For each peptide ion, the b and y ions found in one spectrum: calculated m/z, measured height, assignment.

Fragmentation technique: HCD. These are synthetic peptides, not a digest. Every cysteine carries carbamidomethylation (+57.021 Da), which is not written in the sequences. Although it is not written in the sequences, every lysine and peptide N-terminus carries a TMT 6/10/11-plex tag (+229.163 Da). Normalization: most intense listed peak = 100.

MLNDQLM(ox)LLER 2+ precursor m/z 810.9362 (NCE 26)
175.1190   73 "y1" | 304.1616   7 "y2" | 361.2107   48 "b1" | 417.2456   5 "y3" | 474.2948   25 "b2" |
530.3297   8 "y4" | 588.3377   11 "b3" | 677.3651   4 "y5" | 703.3646   100 "b4" | 831.4232   18 "b5" |
918.5077   47 "y7" | 944.5073   36 "b6" | 1033.5347   5 "y8" | 1091.5427   16 "b7" | 1147.5776   12 "y9" |
1204.6267   9 "b8" | 1260.6616   15 "y10" | 1317.7108   6 "b9" | 1446.7534   14 "b10"

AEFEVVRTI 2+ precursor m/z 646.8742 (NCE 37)
132.1019   6 "y1" | 233.1496   27 "y2" | 301.2073   34 "b1" | 389.2507   10 "y3" | 430.2499   46 "b2" |
432.2529   1 "y7^2+" | 488.3191   7 "y4" | 530.8030   52 "b7^2+" | 577.3184   26 "b3" | 581.3269   14 "b8^2+" |
587.3875   28 "y5" | 706.3609   100 "b4" | 716.4301   7 "y6" | 805.4293   67 "b5" | 863.4985   19 "y7" |
904.4977   20 "b6" | 992.5411   12 "y8"

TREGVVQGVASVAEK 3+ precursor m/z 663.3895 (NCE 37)
244.1631   2 "b2^2+" | 288.6814   2 "y3^2+" | 308.6844   2 "b3^2+" | 337.1952   3 "b4^2+" | 376.2757   41 "y1" |
386.7294   6 "b5^2+" | 436.2636   10 "b6^2+" | 500.2929   34 "b7^2+" | 505.3183   44 "y2" | 528.8036   91 "b8^2+" |
576.3555   100 "y3" | 578.3378   67 "b9^2+" | 613.8564   59 "b10^2+" | 616.3616   1 "b3" | 657.3724   58 "b11^2+" |
673.3831   1 "b4" | 675.4238   28 "y4" | 706.9066   11 "b12^2+" | 742.4252   10 "b13^2+" | 762.4559   45 "y5" |
772.4515   7 "b5" | 806.9464   5 "b14^2+" | 829.4753   2 "y14^2+" | 833.4930   45 "y6" | 871.5199   9 "b6" |
932.5614   4 "y7" | 989.5829   10 "y8" | 999.5784   6 "b7" | 1056.6000   18 "b8" | 1117.6415   2 "y9" |
1155.6683   5 "b9" | 1226.7054   4 "b10" | 1313.7374   4 "b11" | 1412.8059   1 "b12"

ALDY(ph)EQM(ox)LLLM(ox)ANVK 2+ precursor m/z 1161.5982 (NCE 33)
301.2073   44 "b1" | 376.2757   100 "y1" | 414.2914   30 "b2" | 475.3441   37 "y2" | 529.3184   98 "b3" |
589.3871   31 "y3" | 660.4242   47 "y4" | 772.3480   16 "b4" | 807.4596   21 "y5" | 901.3906   25 "b5" |
920.5436   18 "y6" | 1029.4492   26 "b6" | 1033.6277   12 "y7" | 1146.7118   9 "y8" | 1176.4846   11 "b7" |
1289.5686   10 "b8" | 1402.6527   14 "b9" | 1515.7367   10 "b10"

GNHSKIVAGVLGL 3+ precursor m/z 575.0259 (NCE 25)
132.1019   8 "y1" | 189.1234   23 "y2" | 302.2074   20 "y3" | 313.1664   2 "b4^2+" | 458.2973   2 "y5" |
491.7953   7 "b5^2+" | 529.3344   5 "y6" | 548.3374   12 "b6^2+" | 597.8716   28 "b7^2+" | 633.3901   20 "b8^2+" |
661.9009   35 "b9^2+" | 711.4351   100 "b10^2+" | 767.9771   40 "b11^2+" | 796.4879   18 "b12^2+"

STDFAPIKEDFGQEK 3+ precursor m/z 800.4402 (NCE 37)
317.2022   18 "b1" | 376.2757   34 "y1" | 418.2499   8 "b2" | 505.3183   16 "y2" | 533.2769   100 "b3" |
633.3769   7 "y3" | 659.8922   16 "b8^2+" | 680.3453   40 "b4" | 690.3984   22 "y4" | 719.9008   17 "y8^2+" |
724.4135   15 "b9^2+" | 751.3824   54 "b5" | 776.4427   2 "y9^2+" | 781.9269   76 "b10^2+" | 824.9692   56 "y10^2+" |
837.4668   59 "y5" | 848.4351   6 "b6" | 855.4612   8 "b11^2+" | 860.4877   15 "y11^2+" | 883.9719   6 "b12^2+" |
934.0219   38 "y12^2+" | 948.0012   9 "b13^2+" | 952.4937   18 "y6" | 961.5192   9 "b7" | 991.5354   6 "y13^2+" |
1012.5225   10 "b14^2+" | 1042.0592   9 "y14^2+" | 1081.5364   18 "y7" | 1438.7942   4 "y8" | 1447.8197   1 "b9" |
1551.8783   2 "y9" | 1562.8467   5 "b10" | 1648.9310   6 "y10" | 1709.9150   5 "b11"

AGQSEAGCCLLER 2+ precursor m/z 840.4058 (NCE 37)
175.1190   100 "y1" | 301.2073   48 "b1" | 304.1616   12 "y2" | 358.2288   25 "b2" | 417.2456   9 "y3" |
486.2874   40 "b3" | 530.3297   12 "y4" | 573.3194   20 "b4" | 690.3604   11 "y5" | 702.3620   59 "b5" |
773.3991   37 "b6" | 830.4205   35 "b7" | 850.3910   5 "y6" | 907.4124   21 "y7" | 978.4495   50 "y8" |
990.4512   30 "b8" | 1107.4922   18 "y9" | 1150.4818   38 "b9" | 1194.5242   32 "y10" | 1263.5659   24 "b10" |
1322.5828   9 "y11" | 1376.6500   12 "b11" | 1379.6042   50 "y12" | 1505.6926   27 "b12"

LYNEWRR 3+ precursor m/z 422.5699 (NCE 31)
166.1137   2 "y2^2+" | 175.1190   46 "y1" | 259.1533   100 "y3^2+" | 323.6746   5 "y4^2+" | 331.2201   3 "y2" |
343.2543   36 "b1" | 380.6961   3 "y5^2+" | 462.2278   11 "y6^2+" | 506.3176   27 "b2" | 517.2994   5 "y3" |
546.2954   18 "b6^2+" | 620.3605   35 "b3" | 749.4031   36 "b4" | 760.3849   1 "y5" | 923.4482   1 "y6" |
935.4824   3 "b5"

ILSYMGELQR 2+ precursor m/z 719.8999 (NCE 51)
175.1190   93 "y1" | 303.1775   11 "y2" | 343.2543   100 "b1" | 416.2616   20 "y3" | 456.3383   57 "b2" |
543.3704   76 "b3" | 602.3256   5 "y5" | 706.4337   29 "b4" | 733.3661   3 "y6" | 837.4742   10 "b5" |
894.4957   9 "b6" | 1096.5455   3 "y9"